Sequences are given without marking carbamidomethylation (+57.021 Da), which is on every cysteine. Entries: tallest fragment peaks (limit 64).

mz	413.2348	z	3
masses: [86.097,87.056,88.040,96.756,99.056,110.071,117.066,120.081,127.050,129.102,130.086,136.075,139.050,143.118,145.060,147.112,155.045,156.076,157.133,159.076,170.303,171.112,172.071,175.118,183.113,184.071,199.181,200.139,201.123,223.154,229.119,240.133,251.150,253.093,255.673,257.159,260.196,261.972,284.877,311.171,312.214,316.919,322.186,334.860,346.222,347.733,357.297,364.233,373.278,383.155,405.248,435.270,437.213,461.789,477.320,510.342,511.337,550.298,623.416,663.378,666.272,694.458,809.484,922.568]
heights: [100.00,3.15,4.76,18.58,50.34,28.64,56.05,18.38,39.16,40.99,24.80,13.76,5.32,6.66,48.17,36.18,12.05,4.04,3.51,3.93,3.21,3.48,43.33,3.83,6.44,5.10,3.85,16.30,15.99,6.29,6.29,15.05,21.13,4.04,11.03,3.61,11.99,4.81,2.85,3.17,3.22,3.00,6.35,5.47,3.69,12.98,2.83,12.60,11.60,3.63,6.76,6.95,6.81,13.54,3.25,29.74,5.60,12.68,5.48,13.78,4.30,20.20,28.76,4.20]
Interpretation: GSGNLDAIHLIK (0.99)
PTMs: none; Formula: C54H92N16O17; Monoisotopic mass: 1236.6826 Da; Precursor mass error: -0.1 ppm; Explained intensity: 72%; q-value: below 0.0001; Source protein: T-complex protein 1 subunit beta (TRIADDRAFT_61824, B3SC24); Measured neutral mass: 1236.683 Da; Residues whose order the peaks leave open: G1-S2, G3-N4
Peak identities: L/I immonium at 86.097, N immonium at 87.056, D immonium at 88.040, H immonium at 110.071, a2+ at 117.066, b2-H2O+ at 127.050, y1-H2O+ at 129.102, y1-NH3+ at 130.086, b2+ at 145.060, y1+ at 147.112, int GN at 172.071, b3-H2O+ at 184.071, int LD-CO at 201.123, int IH-CO at 223.154, int LD at 229.119, int IH at 251.150, y4++ at 255.673, y2+ at 260.196, y5++ at 312.214, int AIH at 322.186, y6++ at 347.733, int IHL at 364.233, y3+ at 373.278, y7++ at 405.248, int AIHL at 435.270, int DAIH at 437.213, y8++ at 461.789, int IHLI at 477.320, y4+ at 510.342, y5+ at 623.416, y6+ at 694.458, y7+ at 809.484, y8+ at 922.568

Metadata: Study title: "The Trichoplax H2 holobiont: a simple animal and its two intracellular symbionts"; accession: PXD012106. The sample was taken from Trichoplax sp. H2. Sample conditions: material: whole animals. The protein sample was treated with trypsin for digestion. Spectra were recorded on Q Exactive using HCD fragmentation.